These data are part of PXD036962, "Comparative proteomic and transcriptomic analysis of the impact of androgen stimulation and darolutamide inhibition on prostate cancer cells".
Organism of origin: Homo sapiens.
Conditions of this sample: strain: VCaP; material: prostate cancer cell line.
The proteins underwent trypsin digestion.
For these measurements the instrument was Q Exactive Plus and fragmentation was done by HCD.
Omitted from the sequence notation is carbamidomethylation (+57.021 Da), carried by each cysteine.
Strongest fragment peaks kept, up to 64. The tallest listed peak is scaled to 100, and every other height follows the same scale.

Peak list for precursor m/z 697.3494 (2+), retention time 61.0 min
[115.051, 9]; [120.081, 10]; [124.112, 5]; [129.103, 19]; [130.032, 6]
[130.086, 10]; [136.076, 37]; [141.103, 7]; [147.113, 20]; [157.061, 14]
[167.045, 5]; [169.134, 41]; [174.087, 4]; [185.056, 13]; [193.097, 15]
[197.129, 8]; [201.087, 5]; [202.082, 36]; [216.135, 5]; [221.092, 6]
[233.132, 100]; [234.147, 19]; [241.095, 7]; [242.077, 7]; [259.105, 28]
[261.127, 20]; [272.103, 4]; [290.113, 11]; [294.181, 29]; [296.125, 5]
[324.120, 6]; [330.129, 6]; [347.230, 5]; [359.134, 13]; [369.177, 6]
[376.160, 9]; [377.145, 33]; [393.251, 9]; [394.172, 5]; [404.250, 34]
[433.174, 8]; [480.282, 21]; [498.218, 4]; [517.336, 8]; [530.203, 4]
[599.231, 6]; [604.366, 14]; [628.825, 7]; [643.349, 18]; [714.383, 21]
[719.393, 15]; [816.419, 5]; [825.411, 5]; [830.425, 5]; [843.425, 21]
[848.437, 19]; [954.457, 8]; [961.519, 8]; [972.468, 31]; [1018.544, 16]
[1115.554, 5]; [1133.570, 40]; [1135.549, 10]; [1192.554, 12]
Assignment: M(+15.99)LN(+0.98)GLEDSIGLSK
Chance of being right: 0.99
Modifications: oxidation on M1 and deamidation on N3
Formula: C58H100N14O23S
Calculated mass: 1392.6806 Da
Backbone bonds with an ion: 11 of 12
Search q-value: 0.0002
Protein match: Leucine-rich PPR motif-containing protein, mitochondrial (LRPPRC, P42704)
Protein positions: 1164-1176
Matched peaks: y1-H2O+ (129.103), y1-NH3+ (130.086), y1+ (147.113), b2-CH4SO+ (197.129), y2-H2O+ (216.135), a2+ (233.132), y2+ (234.147), b2+ (261.127), y3+ (347.230), b4-CH4SO+ (369.177), y4+ (404.250), b4+ (433.174), y5+ (517.336), y6+ (604.366), y7+ (719.393), y8-H2O+ (830.425), y8+ (848.437), y9+ (961.519), y10+ (1018.544), y11-H2O+ (1115.554), y11+ (1133.570)